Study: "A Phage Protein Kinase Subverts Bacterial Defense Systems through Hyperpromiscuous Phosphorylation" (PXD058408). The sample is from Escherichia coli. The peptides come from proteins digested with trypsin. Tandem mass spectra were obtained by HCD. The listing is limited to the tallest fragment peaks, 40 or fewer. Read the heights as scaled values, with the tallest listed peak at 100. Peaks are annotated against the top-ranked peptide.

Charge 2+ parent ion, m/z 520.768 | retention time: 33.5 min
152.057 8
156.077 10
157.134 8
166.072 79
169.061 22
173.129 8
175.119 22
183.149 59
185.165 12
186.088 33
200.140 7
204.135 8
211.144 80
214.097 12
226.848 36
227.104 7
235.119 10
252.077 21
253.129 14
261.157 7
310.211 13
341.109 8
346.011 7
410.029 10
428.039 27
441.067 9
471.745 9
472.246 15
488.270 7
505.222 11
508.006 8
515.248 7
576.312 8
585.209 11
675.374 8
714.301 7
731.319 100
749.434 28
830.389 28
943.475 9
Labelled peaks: 505.222: y4, 731.319: y6 +PE, 830.389: y7 +V, 943.475: y8 +L, 472.246: y8(2+), 211.144: b2 +PL, 310.211: b3 +V, 714.301: y6-17, 183.149: a2, 227.104: int(PE)
What it could be:
1) PLVPEENDK (prob. 0.98)
Mods: none
Share of listed intensity explained: 42%
Bonds covered: 4 of 8
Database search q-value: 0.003
Species: Escherichia coli
Observed mass: 1039.521 Da
Specificity: one end was not made by the enzyme